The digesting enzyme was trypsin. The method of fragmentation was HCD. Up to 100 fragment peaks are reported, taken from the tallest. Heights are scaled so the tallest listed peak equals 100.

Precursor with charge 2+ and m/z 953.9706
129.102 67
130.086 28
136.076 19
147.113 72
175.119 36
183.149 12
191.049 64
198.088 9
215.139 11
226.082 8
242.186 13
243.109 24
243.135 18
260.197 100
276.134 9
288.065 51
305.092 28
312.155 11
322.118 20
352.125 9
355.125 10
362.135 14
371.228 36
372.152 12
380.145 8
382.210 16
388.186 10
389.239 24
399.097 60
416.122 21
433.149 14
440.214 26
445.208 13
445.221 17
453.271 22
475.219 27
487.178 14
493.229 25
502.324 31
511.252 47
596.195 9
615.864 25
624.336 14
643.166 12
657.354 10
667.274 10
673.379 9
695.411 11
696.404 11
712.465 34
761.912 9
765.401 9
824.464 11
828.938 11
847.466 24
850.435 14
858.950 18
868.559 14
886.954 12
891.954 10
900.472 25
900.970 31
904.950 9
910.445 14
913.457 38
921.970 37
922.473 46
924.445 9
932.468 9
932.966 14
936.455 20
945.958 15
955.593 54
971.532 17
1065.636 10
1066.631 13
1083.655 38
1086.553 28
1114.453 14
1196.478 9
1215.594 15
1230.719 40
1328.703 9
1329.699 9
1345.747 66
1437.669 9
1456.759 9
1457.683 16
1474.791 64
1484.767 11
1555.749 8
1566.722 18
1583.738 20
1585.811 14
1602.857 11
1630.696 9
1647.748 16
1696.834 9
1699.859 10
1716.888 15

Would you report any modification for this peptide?
Yes, the following: carbamylation on the N-terminus and oxidation on M1.

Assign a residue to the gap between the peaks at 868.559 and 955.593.
The residue mass of serine (S) is 87.032, which matches the gap of 87.034.

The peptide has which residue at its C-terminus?
That is lysine (K).

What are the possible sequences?
1. [Carbamyl]-M[Oxidation]NQEDFQSRPILELK (confidence 99%)

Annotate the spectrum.
y1-H2O (129.102), y1-NH3 (130.086), y1 (147.113), b1 (191.049), internal LE-CO (215.139), y2-H2O (242.186), internal NQ (243.109), internal LE (243.135), y2 (260.197), internal FQ (276.134), b2-NH3 (288.065), b2 (305.092), y3-H2O (371.228), internal NQE (372.152), y3 (389.239), b3-NH3 (416.122), b3 (433.149), internal PILE (453.271), internal NQED (487.178), y4 (502.324), y10++ (615.864), y11++ (673.379), y6 (712.465), y14-NH3++ (850.435), y14++ (858.950), y7 (868.559), precursor-CH4SO++ (921.970), precursor-CH4SO++ iso1 (922.473), y8 (955.593), y9-H2O (1065.636), y9-NH3 (1066.631), y9 (1083.655), y10 (1230.719), y11 (1345.747), y12 (1474.791), b13-CH4SO (1583.738), y13-NH3 (1585.811), y13 (1602.857), b13 (1647.748), b14-CH4SO (1696.834), y14-NH3 (1699.859), y14 (1716.888)